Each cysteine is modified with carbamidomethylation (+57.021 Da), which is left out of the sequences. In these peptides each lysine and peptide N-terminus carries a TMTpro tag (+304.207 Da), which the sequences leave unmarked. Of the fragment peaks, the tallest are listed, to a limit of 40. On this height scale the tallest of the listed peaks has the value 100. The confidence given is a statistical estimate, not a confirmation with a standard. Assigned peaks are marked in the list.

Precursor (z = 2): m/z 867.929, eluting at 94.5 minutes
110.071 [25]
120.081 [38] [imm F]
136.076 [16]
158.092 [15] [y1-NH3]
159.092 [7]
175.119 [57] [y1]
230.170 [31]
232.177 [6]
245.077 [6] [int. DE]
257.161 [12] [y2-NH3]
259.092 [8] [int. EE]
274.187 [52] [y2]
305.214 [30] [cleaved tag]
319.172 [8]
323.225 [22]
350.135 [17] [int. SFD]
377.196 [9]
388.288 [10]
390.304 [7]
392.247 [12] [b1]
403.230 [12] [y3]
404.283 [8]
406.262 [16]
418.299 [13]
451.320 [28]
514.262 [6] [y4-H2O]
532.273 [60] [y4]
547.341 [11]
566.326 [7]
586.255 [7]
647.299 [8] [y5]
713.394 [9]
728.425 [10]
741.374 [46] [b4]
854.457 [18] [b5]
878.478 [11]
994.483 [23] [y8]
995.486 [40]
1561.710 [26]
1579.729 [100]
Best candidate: SSFDIFSDEEVR
Assignment confidence: 0.99
Modified residues: only the fixed ones; Elemental formula: C70[13C]7H116N16[15N]2O27; Bond coverage: 8 of 11; Protein: Glutaredoxin-3 (Glrx3, Q9CQM9); Taxon: Mus musculus; Order not shown by the fragments: S2-D4, F6-S7

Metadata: This sample is of Mus musculus origin. Conditions of this sample: material: chondrocytes; extract: total protein (unenriched); fraction: 08. The proteins had been digested by trypsin. The instrument used was Orbitrap Fusion Lumos.